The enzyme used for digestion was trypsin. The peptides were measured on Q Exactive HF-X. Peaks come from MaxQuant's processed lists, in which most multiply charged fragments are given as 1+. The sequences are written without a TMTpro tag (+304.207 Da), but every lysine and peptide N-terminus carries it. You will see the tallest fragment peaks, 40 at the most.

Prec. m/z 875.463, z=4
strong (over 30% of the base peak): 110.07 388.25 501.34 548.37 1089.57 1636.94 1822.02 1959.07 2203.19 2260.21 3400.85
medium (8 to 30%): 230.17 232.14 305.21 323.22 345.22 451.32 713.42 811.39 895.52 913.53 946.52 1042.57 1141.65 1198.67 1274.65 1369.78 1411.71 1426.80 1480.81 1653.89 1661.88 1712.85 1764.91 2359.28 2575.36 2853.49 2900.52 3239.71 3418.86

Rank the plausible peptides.
1. T[+79.9663]LPDLSEVGPFHGQPLGPGLRPGEDPK (almost certain)

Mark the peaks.
- 110.07: imm. H
- 305.21: cleaved tag
- 451.32: y1
- 501.34: b2-H3PO4
- 548.37: y2
- 713.42: b4-H3PO4
- 811.39: b4
- 913.53: b6-H3PO4
- 946.52: y6
- 1042.57: b7-H3PO4
- 1141.65: b8-H3PO4
- 1198.67: b9-H3PO4
- 1369.78: y10
- 1426.80: y11
- 1636.94: y13
- 1822.02: y15
- 1959.07: y16
- 2203.19: y18
- 2260.21: y19
- 2359.28: y20
- 2575.36: y22
- 2853.49: b25-H3PO4
- 2900.52: y25

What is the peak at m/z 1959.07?
m/z 1959.07 = y16; the last 16 residues (HGQPLGPGLRPGEDPK), charge 1+.